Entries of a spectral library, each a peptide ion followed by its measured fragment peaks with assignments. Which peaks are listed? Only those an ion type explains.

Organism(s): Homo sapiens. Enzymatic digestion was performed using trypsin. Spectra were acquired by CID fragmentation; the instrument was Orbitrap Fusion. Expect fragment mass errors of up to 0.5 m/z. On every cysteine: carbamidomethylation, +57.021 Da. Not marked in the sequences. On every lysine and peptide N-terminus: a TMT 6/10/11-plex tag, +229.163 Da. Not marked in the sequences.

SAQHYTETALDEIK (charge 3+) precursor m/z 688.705
(376.17,0.702) <y1>,(377.14,0.259) <y1 13C>,(408.82,0.219) <b5 2+>
(489.31,0.378) <y2>,(524.04,0.221) <b7 2+>,(609.66,0.662) <b9 2+>
(618.25,0.327) <y3>,(653.23,0.237) <b4>,(666.45,0.718) <b10 2+>
(682.89,0.599) <p-H2O 3+>,(723.76,0.513) <b11 2+>,(733.38,0.623) <y4>
(734.31,0.215) <y4 13C>,(788.48,1.000) <b12 2+>,(844.98,0.777) <b13 2+>
(846.53,0.322) <y5>,(917.36,0.212) <b6 or y6>,(1018.55,0.234) <y7>
Assignment confidence: 99%

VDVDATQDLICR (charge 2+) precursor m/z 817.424
(329.22,0.283) <b1>,(444.14,0.534) <b2>,(561.26,0.744) <y4>
(658.31,1.000) <b4>,(729.34,0.240) <b5>,(804.32,0.241) <y6>
(808.51,0.426) <p-H2O 2+>,(905.34,0.238) <y7>,(976.47,0.822) <y8>
(1073.38,0.988) <b8>,(1074.33,0.245) <b8 13C>,(1091.59,0.303) <y9>
(1190.50,0.566) <y10>,(1299.60,0.369) <b10>,(1305.40,0.447) <y11>
(1459.80,0.234) <b11>
Assignment confidence: 99%